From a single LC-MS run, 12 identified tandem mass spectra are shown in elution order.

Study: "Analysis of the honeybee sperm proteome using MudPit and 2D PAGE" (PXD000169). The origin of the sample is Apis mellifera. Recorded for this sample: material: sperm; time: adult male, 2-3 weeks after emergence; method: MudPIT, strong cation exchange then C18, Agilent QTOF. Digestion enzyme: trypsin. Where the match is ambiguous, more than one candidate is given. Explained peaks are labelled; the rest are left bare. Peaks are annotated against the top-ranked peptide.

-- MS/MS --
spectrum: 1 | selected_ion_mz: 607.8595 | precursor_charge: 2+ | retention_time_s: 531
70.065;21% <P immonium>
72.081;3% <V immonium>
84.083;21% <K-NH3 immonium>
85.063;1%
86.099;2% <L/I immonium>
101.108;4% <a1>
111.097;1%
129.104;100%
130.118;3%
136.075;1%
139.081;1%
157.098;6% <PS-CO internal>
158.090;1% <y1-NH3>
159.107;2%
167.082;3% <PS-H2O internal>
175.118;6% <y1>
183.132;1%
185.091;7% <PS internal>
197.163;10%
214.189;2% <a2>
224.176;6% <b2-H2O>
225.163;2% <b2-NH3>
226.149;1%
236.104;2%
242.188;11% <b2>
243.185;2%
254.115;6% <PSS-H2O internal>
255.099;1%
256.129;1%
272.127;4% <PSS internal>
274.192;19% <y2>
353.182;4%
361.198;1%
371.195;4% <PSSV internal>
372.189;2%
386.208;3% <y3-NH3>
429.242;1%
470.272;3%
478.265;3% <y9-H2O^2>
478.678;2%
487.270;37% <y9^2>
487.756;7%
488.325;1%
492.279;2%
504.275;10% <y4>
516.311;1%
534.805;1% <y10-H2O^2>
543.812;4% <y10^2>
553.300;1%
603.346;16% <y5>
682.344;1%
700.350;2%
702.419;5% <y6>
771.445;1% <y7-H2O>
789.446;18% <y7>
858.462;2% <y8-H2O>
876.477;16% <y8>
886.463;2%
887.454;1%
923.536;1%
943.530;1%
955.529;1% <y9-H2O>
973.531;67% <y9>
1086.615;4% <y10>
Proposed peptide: KLPSSVVTEVR (near certain)

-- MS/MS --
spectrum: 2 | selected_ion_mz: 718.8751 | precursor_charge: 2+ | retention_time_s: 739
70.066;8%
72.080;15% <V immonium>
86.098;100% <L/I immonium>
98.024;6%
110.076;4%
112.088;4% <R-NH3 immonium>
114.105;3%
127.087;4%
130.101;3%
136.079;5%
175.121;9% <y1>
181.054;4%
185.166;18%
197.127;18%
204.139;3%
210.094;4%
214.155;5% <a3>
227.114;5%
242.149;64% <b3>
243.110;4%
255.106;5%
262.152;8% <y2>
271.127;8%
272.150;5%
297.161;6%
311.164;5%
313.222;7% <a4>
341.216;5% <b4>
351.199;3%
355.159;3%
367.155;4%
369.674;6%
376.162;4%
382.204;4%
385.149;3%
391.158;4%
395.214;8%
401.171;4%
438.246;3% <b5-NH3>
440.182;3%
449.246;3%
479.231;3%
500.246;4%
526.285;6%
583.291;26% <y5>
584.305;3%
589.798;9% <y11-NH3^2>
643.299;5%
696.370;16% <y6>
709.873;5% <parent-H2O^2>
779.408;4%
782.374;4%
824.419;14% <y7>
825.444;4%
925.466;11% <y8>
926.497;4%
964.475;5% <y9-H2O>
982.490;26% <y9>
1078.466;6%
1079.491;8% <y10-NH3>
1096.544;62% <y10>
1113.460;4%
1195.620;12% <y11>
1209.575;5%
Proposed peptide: GALVNGTQLGTYSR (near certain)

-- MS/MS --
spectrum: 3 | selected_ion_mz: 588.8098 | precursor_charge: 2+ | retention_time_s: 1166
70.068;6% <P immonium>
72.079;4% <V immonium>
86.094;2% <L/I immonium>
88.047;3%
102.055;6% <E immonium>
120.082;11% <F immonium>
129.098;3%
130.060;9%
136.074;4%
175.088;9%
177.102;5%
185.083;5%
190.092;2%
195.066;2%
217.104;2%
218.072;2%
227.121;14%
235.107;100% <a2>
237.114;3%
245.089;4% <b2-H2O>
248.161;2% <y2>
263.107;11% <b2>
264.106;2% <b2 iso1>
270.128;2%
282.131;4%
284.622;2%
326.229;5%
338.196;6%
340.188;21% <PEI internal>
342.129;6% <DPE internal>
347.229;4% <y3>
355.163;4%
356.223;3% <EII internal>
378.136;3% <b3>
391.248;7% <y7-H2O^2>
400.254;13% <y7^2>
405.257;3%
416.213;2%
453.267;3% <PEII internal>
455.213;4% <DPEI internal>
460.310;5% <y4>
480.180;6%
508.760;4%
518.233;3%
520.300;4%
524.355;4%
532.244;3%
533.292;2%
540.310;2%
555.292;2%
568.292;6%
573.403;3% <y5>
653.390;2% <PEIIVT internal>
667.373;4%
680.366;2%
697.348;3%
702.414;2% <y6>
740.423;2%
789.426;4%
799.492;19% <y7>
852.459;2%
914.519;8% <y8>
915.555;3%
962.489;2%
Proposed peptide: DFDPEIIVTK (near certain)

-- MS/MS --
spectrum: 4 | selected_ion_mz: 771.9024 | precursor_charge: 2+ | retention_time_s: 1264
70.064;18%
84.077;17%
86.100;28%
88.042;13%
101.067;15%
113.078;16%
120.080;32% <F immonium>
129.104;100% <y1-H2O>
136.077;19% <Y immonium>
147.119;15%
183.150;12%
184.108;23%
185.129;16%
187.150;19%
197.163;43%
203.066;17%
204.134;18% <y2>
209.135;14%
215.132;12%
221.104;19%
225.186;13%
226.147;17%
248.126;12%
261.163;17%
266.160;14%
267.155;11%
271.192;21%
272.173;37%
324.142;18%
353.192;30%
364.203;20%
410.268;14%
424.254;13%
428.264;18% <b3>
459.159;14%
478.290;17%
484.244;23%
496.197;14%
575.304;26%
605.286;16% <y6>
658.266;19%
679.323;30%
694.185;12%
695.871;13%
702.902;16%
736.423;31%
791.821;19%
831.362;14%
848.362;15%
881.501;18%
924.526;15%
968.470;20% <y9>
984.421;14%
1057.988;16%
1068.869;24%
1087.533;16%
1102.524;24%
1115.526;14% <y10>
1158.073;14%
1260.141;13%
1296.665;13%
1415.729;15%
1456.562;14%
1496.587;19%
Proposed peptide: KLWFSLYSQEGGK (very likely)

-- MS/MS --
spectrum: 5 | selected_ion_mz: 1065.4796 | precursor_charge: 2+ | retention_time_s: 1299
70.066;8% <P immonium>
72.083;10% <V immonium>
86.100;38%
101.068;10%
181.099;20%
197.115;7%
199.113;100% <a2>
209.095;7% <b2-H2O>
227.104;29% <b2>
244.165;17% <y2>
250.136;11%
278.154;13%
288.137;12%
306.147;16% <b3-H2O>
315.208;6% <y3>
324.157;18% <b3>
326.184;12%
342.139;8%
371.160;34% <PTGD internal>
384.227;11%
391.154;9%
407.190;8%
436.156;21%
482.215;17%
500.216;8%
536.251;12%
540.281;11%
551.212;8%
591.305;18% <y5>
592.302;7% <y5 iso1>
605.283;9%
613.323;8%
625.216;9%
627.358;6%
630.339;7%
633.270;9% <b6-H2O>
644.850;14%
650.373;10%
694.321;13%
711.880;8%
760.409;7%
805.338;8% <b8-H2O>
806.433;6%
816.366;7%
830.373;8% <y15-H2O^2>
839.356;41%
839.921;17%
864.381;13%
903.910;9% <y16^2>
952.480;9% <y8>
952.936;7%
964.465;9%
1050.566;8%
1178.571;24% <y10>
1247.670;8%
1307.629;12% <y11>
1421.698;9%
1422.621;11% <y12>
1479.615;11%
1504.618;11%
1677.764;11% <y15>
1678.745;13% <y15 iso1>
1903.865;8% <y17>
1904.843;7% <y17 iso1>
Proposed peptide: EPPEPTGDEPEDFVFEAPK (near certain)

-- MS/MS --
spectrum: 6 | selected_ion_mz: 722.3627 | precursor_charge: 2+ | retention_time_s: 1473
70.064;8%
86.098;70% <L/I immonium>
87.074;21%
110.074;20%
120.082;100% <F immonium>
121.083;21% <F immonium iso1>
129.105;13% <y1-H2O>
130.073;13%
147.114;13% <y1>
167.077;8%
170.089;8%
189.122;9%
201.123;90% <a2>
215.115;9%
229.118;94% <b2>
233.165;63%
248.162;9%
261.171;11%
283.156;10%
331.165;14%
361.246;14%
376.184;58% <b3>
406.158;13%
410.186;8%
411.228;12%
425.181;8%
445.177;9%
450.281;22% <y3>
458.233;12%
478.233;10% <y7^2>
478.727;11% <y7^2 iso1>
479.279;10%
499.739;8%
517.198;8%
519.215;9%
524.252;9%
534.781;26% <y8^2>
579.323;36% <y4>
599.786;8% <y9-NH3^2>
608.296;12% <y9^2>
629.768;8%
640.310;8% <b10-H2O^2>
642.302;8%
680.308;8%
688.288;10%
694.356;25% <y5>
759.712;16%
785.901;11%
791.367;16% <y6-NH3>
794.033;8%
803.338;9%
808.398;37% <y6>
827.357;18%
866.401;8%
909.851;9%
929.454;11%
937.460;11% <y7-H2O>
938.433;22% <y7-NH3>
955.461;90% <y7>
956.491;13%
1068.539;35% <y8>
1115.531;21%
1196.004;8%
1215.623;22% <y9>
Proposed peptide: DLFIFNDEFRK (near certain)

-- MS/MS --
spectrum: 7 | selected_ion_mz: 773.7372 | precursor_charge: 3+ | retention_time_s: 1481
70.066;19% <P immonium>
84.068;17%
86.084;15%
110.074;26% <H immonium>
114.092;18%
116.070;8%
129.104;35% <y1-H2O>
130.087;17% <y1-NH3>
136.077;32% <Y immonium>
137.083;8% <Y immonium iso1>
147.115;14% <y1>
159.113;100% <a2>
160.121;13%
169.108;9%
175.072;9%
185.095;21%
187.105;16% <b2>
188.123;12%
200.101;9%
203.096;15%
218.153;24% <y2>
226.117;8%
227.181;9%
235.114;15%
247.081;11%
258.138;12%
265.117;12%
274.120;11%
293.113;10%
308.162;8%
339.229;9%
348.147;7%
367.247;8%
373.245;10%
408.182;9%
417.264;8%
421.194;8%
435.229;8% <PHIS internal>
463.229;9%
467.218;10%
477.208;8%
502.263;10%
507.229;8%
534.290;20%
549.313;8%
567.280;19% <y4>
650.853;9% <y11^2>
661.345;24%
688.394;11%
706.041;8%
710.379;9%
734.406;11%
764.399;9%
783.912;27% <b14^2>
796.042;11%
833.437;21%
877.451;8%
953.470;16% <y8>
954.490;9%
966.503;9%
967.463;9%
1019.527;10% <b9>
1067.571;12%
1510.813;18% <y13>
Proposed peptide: SVTTYEKPLPHISLADWYAK (very likely)

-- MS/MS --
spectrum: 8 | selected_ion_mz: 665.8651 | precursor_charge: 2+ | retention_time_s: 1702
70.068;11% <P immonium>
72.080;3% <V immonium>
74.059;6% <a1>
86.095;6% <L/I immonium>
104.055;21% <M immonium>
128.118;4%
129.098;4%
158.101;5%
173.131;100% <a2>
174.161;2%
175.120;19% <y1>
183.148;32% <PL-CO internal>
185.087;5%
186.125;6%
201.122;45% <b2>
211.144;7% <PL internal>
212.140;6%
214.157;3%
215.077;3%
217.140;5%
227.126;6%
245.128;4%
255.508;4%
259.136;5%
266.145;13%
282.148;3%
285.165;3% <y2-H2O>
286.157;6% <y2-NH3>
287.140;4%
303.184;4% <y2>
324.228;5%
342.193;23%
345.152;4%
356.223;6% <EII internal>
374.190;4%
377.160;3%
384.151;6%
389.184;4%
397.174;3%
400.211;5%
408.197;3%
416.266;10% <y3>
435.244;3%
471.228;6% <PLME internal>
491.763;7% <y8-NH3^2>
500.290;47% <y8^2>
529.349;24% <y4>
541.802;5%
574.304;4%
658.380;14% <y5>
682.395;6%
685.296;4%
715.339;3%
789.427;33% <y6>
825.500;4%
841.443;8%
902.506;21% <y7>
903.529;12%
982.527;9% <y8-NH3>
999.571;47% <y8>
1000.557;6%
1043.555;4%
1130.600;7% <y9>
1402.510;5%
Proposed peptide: TVMPLMEIIQR (near certain)

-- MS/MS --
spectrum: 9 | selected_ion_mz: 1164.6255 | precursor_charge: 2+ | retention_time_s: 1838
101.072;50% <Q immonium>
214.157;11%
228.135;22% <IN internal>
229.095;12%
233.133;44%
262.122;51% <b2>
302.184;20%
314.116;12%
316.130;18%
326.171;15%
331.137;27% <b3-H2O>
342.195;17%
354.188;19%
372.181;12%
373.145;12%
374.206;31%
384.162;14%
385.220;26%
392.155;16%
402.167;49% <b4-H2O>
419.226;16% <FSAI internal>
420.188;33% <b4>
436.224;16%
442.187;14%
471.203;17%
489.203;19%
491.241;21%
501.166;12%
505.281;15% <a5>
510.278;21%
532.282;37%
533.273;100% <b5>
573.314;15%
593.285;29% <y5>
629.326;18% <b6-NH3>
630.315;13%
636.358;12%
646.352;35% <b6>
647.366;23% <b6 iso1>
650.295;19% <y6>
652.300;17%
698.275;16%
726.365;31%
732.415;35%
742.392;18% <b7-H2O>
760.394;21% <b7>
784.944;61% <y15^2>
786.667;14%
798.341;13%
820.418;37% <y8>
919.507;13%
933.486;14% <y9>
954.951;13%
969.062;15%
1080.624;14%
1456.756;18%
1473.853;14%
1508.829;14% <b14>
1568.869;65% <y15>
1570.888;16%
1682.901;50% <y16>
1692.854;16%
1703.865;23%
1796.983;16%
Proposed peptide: NFSAIINPPQSIILAVGSTETR (very likely)

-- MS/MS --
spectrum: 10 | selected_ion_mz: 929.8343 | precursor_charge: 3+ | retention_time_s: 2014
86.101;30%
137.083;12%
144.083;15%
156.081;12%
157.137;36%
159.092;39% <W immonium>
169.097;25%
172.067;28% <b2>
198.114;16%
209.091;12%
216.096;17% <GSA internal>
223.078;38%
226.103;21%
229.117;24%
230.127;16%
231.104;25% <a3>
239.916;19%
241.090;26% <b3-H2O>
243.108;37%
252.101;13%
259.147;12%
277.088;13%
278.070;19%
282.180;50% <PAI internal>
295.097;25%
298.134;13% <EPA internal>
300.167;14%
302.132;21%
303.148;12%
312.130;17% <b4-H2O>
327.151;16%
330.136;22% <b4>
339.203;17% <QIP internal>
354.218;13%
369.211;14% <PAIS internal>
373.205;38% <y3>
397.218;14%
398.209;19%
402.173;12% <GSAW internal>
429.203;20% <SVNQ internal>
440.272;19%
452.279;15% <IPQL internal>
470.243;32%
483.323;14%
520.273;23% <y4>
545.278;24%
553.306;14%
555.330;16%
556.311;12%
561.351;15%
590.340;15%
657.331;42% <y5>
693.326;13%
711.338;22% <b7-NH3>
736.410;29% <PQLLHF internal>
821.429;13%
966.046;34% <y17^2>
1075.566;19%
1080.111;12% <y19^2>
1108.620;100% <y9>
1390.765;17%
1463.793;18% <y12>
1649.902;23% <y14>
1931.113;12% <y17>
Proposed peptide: NGSAWLVEPAISVNQIPQLLHFPEK (very likely)

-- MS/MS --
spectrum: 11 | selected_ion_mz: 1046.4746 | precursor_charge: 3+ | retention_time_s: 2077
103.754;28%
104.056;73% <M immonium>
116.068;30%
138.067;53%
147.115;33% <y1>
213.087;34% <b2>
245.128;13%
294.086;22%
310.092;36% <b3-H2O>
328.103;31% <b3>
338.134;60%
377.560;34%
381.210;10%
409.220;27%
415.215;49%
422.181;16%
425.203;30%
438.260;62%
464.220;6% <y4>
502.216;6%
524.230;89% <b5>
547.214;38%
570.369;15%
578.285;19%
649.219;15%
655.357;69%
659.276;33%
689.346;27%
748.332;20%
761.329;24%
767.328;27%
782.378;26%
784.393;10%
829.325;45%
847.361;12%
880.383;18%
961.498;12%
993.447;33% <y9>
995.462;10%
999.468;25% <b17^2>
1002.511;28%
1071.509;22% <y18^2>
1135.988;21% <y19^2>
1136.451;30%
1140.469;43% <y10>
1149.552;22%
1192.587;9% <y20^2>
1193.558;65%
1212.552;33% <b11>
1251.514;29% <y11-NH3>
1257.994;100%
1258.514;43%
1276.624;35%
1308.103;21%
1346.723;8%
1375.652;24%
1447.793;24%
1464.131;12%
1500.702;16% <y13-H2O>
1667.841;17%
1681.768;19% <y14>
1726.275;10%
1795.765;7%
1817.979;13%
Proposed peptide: DPDPVVMLESEMIYHIQFPTSDEAMDK (very likely)

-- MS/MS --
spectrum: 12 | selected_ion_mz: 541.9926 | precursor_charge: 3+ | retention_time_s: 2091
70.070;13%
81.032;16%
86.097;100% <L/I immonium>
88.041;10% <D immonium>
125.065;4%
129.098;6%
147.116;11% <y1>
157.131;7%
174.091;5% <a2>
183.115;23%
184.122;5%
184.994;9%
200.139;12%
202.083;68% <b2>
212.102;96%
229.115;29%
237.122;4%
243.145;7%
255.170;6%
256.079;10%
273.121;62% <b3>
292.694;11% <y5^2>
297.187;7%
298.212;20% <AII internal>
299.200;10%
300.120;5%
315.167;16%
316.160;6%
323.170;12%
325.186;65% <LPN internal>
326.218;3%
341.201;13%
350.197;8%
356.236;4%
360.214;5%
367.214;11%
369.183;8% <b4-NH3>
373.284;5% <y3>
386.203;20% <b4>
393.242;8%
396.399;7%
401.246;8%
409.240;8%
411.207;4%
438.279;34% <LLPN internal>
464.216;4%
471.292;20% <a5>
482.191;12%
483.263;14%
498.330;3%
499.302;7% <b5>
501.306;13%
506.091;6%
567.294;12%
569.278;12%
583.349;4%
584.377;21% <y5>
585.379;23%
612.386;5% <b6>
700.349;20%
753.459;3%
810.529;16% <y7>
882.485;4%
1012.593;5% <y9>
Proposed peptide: SNAIILSDLLPNIIK (near certain)